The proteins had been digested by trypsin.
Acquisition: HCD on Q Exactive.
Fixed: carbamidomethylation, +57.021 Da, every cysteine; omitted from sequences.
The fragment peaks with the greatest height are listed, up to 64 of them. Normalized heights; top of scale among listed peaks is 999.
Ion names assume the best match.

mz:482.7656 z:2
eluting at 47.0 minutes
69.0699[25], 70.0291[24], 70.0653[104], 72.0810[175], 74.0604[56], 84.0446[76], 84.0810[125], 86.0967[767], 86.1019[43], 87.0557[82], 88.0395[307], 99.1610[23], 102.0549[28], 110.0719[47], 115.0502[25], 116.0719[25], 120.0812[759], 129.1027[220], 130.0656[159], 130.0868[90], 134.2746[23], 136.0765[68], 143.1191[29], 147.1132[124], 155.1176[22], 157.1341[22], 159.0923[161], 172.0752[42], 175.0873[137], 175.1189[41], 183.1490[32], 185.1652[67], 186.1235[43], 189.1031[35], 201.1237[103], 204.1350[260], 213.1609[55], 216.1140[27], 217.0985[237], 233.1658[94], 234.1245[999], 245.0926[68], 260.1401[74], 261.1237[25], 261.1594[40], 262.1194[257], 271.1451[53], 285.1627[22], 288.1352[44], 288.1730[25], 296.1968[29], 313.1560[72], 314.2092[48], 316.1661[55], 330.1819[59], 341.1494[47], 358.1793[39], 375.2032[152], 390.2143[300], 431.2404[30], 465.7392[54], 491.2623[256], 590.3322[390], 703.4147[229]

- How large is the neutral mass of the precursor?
  Subtract 1.00728 from the m/z and multiply the result by 2: 963.517 Da.

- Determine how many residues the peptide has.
  8 residues long.

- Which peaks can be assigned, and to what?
  147.1132  y1
204.1350  y2
390.2143  y3
491.2623  y4
590.3322  y5
703.4147  y6
262.1194  b2
375.2032  b3
129.1027  y1-H2O
130.0868  y1-NH3
186.1235  y2-H2O
245.0926  b2-NH3
358.1793  b3-NH3
87.0557  a1
234.1245  a2
185.1652  internal-IV-CO
201.1237  internal-VT
213.1609  internal-IV
233.1658  internal-FI-CO
260.1401  internal-TW-CO
261.1594  internal-FI
288.1352  internal-TW
296.1968  internal-IVT-H2O
314.2092  internal-IVT
72.0810  immonium V
74.0604  immonium T
84.0810  immonium K-NH3
86.0967  immonium L/I
120.0812  immonium F
159.0923  immonium W

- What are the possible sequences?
  NFIVTWGK [high]